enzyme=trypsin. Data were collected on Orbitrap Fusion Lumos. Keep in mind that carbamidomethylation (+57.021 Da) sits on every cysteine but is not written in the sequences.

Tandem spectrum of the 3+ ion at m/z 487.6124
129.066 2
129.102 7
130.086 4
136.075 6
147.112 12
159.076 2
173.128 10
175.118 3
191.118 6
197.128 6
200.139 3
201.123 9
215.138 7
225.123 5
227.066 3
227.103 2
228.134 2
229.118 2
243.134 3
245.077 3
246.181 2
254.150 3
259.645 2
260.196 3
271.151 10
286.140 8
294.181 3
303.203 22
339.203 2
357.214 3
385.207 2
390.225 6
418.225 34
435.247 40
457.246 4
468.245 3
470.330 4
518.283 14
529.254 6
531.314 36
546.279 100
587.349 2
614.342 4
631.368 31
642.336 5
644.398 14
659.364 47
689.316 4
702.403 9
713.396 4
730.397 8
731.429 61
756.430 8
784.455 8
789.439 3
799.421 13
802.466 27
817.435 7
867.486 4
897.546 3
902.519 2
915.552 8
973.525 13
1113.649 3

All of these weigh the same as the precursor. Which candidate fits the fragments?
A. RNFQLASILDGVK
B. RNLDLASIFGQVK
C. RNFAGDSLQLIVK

Option A.

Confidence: 99%
Identified fragments: 147.112: y1, 246.181: y2, 303.203: y3, 531.314: y5, 644.398: y6, 731.429: y7, 802.466: y8, 915.552: y9, 271.151: b2, 418.225: b3, 546.279: b4, 659.364: b5, 730.397: b6, 817.435: b7, 129.102: y1-H2O, 130.086: y1-NH3, 357.214: y7-H2O++, 784.455: y8-H2O, 897.546: y9-H2O, 529.254: b4-NH3, 642.336: b5-NH3, 799.421: b7-H2O, 457.246: b8-NH3++, 390.225: a3, 518.283: a4, 631.368: a5, 702.403: a6, 789.439: a7, 159.076: int(AS), 173.128: int(SI-CO), 201.123: int(SI), 229.118: int(LD), 286.140: int(LDG), 385.207: int(LDGV)